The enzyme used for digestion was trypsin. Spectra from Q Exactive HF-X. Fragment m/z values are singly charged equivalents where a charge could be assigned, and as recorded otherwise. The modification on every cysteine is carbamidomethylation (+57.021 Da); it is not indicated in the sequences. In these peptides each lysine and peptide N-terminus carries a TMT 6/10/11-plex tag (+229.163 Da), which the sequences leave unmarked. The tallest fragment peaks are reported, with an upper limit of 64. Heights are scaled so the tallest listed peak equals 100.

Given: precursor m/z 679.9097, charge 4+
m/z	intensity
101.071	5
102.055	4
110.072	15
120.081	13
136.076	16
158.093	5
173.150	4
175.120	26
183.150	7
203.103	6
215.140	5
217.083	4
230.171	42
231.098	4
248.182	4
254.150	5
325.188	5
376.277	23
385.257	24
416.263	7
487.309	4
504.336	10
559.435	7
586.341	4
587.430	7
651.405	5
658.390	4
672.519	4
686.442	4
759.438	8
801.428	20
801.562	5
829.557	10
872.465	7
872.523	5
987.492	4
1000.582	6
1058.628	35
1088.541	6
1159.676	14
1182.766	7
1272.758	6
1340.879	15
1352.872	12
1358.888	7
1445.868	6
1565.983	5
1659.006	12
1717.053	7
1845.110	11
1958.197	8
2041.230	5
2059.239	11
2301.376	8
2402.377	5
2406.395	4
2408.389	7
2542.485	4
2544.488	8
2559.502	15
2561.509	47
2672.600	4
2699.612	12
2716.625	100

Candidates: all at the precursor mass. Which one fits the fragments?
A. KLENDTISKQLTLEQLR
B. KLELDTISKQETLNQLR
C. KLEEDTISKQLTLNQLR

A (KLENDTISKQLTLEQLR).

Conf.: confident
Ions assigned: 2716.625: parent, 230.171: whole tag, 1058.628: b5, 175.120: y1, 1159.676: b6, 1659.006: y12, 1845.110: b10, 2059.239: b12, 829.557: b3, 1958.197: b11, 759.438: y6, 2301.376: b14, 587.430: b1, 559.435: a1, 416.263: y3, 1717.053: b9, 1272.758: b7, 1000.582: y8, 872.523: y7, 2041.230: b12-H2O, 801.562: a3, 101.071: immonium Q, 158.093: y1-NH3, 102.055: immonium E, 686.442: internal ISKQ, 672.519: a2, 658.390: y5